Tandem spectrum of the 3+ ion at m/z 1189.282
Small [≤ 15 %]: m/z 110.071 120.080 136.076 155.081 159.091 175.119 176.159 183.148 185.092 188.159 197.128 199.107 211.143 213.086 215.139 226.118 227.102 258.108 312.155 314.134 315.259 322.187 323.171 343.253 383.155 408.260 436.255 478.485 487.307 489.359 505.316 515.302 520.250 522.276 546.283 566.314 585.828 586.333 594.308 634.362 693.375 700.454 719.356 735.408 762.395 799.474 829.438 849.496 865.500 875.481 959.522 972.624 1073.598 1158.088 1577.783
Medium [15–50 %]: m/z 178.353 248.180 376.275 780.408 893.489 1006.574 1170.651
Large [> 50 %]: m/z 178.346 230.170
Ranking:
  (+229.16)-SNYVSLLPDVYDWPESSLTPPQITEEK(+229.16) | 90%
Modifications: a TMT 6/10/11-plex tag on the N-terminus and a TMT 6/10/11-plex tag on K27 | Calculated monoisotopic mass: 3564.8281 Da | Intensity explained: 50% | Stretches of unproven order: S1-Y3, P8-T19, P21-I23
Peak identities: y1 +K(+229.16) = 376.275; y2 +E = 505.316; y3 +E = 634.362; y4 +T = 735.408; y7 +PQI = 1073.598; y8 +P = 1170.651; y8++ = 585.828; b3 +(+229.16)-SNY = 594.308; b4 +V = 693.375; b5 +S = 780.408; b6 +L = 893.489; b7 +L = 1006.574; y2-H2O = 487.307; y6-NH3 = 959.522; b5-H2O = 762.395; b6-H2O = 875.481; a3 = 566.314; a6 = 865.500; int. PDV = 312.155; int. PES = 314.134; int. PPQ = 323.171; int. PPQI = 436.255; imm(Y) = 136.076; imm(W) = 159.091; whole tag = 230.170; y8++ M+1 = 586.333

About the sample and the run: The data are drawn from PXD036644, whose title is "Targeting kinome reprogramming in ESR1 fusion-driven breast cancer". The study covers Homo sapiens and Mus musculus. Enzymatic digestion was performed using trypsin. Fragmentation was carried out by HCD, with LTQ Orbitrap as the instrument.